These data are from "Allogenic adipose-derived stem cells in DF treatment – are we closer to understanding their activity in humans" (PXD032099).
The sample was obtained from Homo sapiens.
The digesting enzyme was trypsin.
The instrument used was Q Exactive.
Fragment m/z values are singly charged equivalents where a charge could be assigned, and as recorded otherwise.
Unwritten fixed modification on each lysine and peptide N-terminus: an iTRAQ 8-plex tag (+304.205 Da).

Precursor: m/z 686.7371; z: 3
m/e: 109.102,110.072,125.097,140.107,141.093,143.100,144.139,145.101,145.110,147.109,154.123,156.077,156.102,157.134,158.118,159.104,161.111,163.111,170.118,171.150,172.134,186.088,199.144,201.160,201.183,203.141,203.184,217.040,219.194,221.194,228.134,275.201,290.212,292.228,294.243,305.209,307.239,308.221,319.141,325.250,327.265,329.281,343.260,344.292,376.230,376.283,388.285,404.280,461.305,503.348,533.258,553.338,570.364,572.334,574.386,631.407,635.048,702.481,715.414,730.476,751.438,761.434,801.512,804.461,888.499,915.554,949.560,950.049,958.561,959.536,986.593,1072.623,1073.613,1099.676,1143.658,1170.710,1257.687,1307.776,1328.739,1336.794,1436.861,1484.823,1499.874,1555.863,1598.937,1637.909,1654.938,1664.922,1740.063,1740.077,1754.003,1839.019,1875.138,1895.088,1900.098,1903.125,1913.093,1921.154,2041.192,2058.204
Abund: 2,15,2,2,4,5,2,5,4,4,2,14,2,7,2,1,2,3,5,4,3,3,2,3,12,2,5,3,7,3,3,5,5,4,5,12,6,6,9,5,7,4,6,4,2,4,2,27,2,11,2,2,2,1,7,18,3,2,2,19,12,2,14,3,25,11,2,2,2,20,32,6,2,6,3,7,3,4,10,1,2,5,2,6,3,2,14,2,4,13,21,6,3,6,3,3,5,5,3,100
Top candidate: VVAGVANALAHKYH
Posterior probability: 99%
Mods: only the fixed ones | Formula: C80[13C]14H152N26[15N]2O23 | Calculated monoisotopic mass: 2057.1996 Da
Marked peaks: {"156.08": "y1", "319.14": "y2", "751.44": "y3", "888.50": "y4", "959.54": "y5", "1072.62": "y6", "1143.66": "y7", "572.33": "y7 2+", "1257.69": "y8", "1328.74": "y9", "1484.82": "y11", "1555.86": "y12", "1654.94": "y13", "404.28": "b1", "503.35": "b2", "574.39": "b3", "631.41": "b4", "730.48": "b5", "801.51": "b6", "915.55": "b7", "986.59": "b8", "1099.68": "b9", "1170.71": "b10", "1307.78": "b11", "1740.08": "b12", "1903.13": "b13", "1637.91": "y13-NH3", "376.28": "a1", "702.48": "a5", "1875.14": "a13", "2058.20": "precursor", "186.09": "internal AN", "228.13": "internal VAG", "570.36": "internal HK", "804.46": "internal AHKY", "110.07": "immonium H"}